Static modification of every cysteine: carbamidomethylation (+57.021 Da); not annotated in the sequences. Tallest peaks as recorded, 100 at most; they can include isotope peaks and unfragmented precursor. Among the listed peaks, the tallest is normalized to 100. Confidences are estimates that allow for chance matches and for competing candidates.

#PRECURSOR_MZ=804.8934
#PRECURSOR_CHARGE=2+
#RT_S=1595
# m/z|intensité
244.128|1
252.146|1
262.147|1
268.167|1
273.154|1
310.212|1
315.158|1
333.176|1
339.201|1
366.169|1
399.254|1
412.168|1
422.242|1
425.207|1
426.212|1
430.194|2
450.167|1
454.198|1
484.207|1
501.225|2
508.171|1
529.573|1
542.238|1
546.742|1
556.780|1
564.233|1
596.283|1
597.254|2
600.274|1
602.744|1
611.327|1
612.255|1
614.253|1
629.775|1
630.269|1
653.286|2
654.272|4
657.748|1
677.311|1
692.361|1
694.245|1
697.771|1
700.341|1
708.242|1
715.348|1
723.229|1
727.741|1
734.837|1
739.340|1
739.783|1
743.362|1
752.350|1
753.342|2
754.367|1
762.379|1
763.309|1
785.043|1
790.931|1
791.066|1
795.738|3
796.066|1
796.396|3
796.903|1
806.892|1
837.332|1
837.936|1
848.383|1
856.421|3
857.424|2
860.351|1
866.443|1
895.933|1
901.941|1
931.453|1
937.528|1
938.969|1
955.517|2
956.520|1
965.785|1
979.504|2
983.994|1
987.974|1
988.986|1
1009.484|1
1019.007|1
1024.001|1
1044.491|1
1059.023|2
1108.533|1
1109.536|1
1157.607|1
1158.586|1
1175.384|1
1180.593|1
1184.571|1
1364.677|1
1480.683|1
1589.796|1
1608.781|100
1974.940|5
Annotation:
1608.781  prec
654.272  y6
753.342  y7
979.504  y9
430.194  b4
955.517  b9
597.254  y5
501.225  b5
743.362  b7
425.207  y3
612.255  b6-H2O
1108.533  y10
630.269  b6
866.443  y8
956.520  b9 M+1
1184.571  b12
1480.683  y14
426.212  y3 M+1
1109.536  y10 M+1
484.207  b5-NH3
244.128  b2
Best candidate: KDADAEIIVGGN(deam)YDK
Assignment confidence: fairly high, 85%
Chemical formula: C69H109N17O27
Bonds covered: 10 of 14
Measured neutral mass: 1607.772 Da
Residues whose order the peaks leave open: A3-D4, G11-N12, Y13-K15

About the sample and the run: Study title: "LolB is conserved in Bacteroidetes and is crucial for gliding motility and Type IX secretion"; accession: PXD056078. The sample comes from Flavobacterium johnsoniae. The protein sample was treated with trypsin for digestion. The instrument used was timsTOF Pro.